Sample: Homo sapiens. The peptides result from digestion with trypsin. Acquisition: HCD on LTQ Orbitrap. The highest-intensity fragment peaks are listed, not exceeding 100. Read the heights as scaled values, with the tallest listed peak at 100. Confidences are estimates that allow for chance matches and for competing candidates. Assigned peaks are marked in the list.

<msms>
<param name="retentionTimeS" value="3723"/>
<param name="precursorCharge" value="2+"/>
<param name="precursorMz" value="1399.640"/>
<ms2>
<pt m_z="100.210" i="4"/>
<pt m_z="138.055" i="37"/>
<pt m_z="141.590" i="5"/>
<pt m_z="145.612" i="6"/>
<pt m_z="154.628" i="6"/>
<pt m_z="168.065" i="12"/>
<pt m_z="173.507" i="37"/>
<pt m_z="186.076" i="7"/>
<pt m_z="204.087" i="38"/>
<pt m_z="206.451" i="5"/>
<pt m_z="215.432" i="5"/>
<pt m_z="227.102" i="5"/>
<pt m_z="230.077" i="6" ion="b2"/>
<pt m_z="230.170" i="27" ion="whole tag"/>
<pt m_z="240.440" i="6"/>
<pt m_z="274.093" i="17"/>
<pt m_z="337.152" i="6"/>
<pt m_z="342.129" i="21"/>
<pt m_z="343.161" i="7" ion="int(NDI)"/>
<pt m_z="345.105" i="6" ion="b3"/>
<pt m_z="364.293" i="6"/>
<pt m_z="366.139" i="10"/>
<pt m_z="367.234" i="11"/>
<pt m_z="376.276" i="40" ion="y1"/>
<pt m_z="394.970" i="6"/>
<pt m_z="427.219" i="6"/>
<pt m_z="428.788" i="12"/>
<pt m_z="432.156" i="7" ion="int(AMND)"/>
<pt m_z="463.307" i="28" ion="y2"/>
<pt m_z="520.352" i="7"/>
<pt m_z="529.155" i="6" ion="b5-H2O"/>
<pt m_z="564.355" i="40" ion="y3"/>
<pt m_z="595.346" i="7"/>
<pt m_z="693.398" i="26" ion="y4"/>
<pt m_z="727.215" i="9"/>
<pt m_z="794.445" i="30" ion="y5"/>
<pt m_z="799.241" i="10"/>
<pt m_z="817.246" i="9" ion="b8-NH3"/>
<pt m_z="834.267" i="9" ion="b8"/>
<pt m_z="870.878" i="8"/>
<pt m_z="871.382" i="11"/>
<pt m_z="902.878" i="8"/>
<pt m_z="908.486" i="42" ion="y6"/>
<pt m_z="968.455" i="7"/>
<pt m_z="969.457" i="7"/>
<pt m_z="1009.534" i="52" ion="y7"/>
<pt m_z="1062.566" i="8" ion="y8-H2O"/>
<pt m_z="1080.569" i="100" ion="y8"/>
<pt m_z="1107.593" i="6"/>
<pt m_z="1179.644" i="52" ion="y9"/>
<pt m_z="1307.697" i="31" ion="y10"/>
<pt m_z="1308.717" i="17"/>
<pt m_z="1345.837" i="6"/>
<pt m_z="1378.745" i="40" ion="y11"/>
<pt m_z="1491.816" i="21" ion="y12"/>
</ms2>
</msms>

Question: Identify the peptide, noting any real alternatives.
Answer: NDDDSSEAMNDILAQVATNTETSK(+229.16)
Confidence: 99%
Other contenders: none